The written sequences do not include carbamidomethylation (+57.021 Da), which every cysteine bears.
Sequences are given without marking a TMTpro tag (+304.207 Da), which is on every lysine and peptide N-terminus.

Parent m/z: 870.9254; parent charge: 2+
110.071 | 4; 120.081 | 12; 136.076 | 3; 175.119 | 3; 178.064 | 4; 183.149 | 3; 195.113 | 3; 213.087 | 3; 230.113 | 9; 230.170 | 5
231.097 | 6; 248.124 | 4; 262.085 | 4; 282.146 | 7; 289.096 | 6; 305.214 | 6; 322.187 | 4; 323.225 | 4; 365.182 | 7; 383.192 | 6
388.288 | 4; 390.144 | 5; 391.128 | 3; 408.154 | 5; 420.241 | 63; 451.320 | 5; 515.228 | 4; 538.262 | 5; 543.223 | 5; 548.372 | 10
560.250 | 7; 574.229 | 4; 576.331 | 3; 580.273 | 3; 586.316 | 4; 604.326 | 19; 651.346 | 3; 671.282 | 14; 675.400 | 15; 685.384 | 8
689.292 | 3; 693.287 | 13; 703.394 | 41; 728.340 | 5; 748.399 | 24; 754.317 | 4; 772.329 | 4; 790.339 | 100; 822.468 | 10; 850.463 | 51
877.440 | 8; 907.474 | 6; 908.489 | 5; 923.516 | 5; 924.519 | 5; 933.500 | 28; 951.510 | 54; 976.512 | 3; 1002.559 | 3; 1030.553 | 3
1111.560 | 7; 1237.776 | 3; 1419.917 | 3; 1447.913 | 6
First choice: DPSVFTPPSTCQT 99%
Mods: only the fixed ones
Explained intensity: 77%
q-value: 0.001
Termini: one end was not made by the enzyme
Peaks accounted for: 790.339 y(7); 420.241 b(1); 951.510 b(6); 850.463 b(5); 703.394 b(4); 933.500 b(6)-18; 604.326 b(3); 675.400 a(4); 671.282 int PPSTCQ; 693.287 y(6); 120.081 imm(F); 822.468 a(5); 230.113 y(2)-18; 685.384 b(4)-18; 282.146 int PPS; 231.097 y(2)-17; 289.096 int CQ; 305.214 cleaved tag; 383.192 int TPPS; 408.154 y(3); 390.144 y(3)-18; 924.519 a(6) isotope; 543.223 int PPSTC; 923.516 a(6); 248.124 y(2); 586.316 b(3)-18; 574.229 int PSTCQ; 262.085 int TC; 772.329 y(7)-18; 391.128 y(3)-17; 195.113 int PP; 576.331 a(3); 1030.553 b(7)-18

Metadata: Taxon: Rattus norvegicus. Sample conditions: material: hippocampus; time: young adult (8 weeks old at start); tmt mix: ethanol gavage and water gavage rats; fraction: 21. Digestion enzyme: trypsin. The instrument in this experiment was Q Exactive HF.